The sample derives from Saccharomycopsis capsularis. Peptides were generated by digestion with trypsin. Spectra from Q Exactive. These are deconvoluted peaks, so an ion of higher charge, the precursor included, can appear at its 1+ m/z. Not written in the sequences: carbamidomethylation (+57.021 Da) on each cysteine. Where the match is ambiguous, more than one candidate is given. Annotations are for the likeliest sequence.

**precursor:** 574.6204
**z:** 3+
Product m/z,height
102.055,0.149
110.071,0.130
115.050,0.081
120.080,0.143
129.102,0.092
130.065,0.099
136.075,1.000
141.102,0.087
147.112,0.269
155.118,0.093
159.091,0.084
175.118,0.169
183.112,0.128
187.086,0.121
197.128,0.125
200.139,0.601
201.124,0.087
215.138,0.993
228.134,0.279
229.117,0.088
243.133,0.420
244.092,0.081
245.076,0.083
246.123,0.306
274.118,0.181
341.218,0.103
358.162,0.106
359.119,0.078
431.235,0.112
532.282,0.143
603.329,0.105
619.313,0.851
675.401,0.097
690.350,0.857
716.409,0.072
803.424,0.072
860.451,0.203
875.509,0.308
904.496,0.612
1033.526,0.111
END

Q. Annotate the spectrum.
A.
| m/z | ion |
|---|---|
| 175.118 | y1 |
| 431.235 | y3 |
| 532.282 | y4 |
| 619.313 | y5 |
| 690.350 | y6 |
| 860.451 | y8 |
| 228.134 | b2 |
| 341.218 | b3 |
| 200.139 | a2 |
| 201.124 | internal ID-CO |
| 229.117 | internal ID |
| 244.092 | internal EN |
| 245.076 | internal DE |
| 358.162 | internal IDE |
| 359.119 | internal DEN |
| 102.055 | E immonium |
| 136.075 | Y immonium |

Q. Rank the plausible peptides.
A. NLIDENYGLASTQQR 0.99